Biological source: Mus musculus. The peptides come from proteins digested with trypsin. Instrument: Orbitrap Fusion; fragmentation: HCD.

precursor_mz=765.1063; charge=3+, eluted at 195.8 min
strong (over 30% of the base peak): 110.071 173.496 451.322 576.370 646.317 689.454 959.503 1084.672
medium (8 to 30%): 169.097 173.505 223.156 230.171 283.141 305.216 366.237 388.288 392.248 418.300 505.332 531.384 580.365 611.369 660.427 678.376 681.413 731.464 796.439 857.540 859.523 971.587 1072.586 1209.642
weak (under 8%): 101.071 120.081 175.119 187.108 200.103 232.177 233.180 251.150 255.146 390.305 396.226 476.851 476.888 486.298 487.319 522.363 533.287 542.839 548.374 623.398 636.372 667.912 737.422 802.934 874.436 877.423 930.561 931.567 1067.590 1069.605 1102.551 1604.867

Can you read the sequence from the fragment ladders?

Taking the precursor at m/z 765.1063 with its charge of 3+, we get a neutral mass of 2292.297 Da.

y ladder, read from the C-terminal end, beginning with water plus a proton (19.018):
y1 451.322: +432.304 = K(+304.21)
y2 580.365: +129.043 = E
y3 681.413: +101.048 = T
y4 796.439: +115.026 = D
y5 959.503: +163.064 = Y
y6 1072.586: +113.083 = L/I
y7 1209.642: +137.056 = H
y ion 1604.867: +395.225 = a gap, left open
Beyond the last y ion, up to the whole peptide (MH+): 688.44 = a gap, left open

b series, read from the N-terminus, beginning at a proton (1.007):
b1 418.300: +417.293 = L/I with the terminal +304.21
b2 505.332: +87.032 = S
b3 576.370: +71.038 = A
b4 689.454: +113.084 = L/I
b6 857.540: +168.086 = a gap that could be A + P
b7 971.587: +114.047 = N
b8 1084.672: +113.085 = L/I

The steps fix [+304.2071]-LSAL{168.086}NLHLYDTEK[+304.2071], where a mass stands for residues that they leave open. L stands for leucine or isoleucine, which have the same mass.

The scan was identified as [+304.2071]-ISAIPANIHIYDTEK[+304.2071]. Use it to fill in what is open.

168.086 = PA (calculated 168.090)
Calculated mass 2292.297 Da; observed 2292.297 Da.

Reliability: very high, 99%
Peaks accounted for: 451.322 y1, 580.365 y2, 681.413 y3, 796.439 y4, 959.503 y5, 1072.586 y6, 1209.642 y7, 1604.867 y11, 802.934 y11^2, 418.300 b1, 505.332 b2, 576.370 b3, 689.454 b4, 857.540 b6, 971.587 b7, 1084.672 b8, 611.369 b9^2, 667.912 b10^2, 487.319 b2-18, 390.305 a1, 548.374 a3, 169.097 int. PA, 223.156 int. IH-28, 251.150 int. IH, 283.141 int. PAN, 396.226 int. IPAN, 533.287 int. PANIH, 110.071 imm(H), 305.216 cleaved tag